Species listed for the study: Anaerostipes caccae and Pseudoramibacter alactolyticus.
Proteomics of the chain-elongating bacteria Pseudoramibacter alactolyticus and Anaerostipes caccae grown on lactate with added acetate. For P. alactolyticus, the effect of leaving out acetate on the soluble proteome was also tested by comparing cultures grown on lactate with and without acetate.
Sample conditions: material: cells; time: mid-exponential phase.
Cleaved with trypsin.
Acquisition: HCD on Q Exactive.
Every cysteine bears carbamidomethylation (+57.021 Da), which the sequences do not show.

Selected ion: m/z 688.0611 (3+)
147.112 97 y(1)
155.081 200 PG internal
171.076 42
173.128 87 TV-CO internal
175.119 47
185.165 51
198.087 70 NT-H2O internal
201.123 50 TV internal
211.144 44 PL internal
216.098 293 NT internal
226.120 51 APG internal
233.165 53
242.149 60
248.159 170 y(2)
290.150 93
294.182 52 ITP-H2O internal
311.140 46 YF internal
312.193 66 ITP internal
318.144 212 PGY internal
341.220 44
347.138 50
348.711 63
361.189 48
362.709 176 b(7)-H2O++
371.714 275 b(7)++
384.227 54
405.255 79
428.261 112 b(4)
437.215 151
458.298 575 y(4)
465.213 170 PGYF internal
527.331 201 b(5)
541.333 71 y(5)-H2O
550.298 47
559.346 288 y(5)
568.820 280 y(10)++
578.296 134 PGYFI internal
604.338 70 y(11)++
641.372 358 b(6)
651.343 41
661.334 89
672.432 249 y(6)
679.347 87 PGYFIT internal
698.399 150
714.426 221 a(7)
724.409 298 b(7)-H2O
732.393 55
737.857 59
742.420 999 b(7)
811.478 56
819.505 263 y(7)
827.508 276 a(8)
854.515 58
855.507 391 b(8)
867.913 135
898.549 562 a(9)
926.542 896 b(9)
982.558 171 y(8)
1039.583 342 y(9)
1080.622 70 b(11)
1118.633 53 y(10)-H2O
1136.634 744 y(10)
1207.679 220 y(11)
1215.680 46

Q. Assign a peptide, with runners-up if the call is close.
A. RGITVNTIAPGYFITPLTK (0.99)